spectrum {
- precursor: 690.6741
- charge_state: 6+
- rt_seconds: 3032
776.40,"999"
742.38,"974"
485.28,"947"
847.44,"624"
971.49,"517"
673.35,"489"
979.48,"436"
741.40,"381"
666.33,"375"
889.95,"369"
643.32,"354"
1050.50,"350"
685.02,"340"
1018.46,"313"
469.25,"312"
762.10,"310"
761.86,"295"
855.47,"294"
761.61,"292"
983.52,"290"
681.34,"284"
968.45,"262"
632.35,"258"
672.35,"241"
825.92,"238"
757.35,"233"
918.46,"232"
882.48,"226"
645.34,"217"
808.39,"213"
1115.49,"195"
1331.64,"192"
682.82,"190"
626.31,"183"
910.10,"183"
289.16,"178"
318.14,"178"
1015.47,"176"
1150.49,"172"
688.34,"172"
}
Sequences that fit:
* HYQTLVIQLPGYPQHQTVTTTEITHHGTCQDVNHNK, 60%
Observed mass: 4138.001 Da
Ions assigned:
643.32 b(5)
742.38 b(6)
855.47 b(7)
983.52 b(8)
1018.46 y(18)++
1115.49 y(10)
1331.64 b(35)+++

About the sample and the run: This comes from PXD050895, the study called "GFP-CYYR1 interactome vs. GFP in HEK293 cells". The sample derives from Homo sapiens. Sample conditions: strain: HEK293; material: cell lysate; extract: GFP-Trap affinity pull-down. Cleavage enzyme: trypsin. The instrument was Q Exactive HF-X, and the fragmentation method was HCD.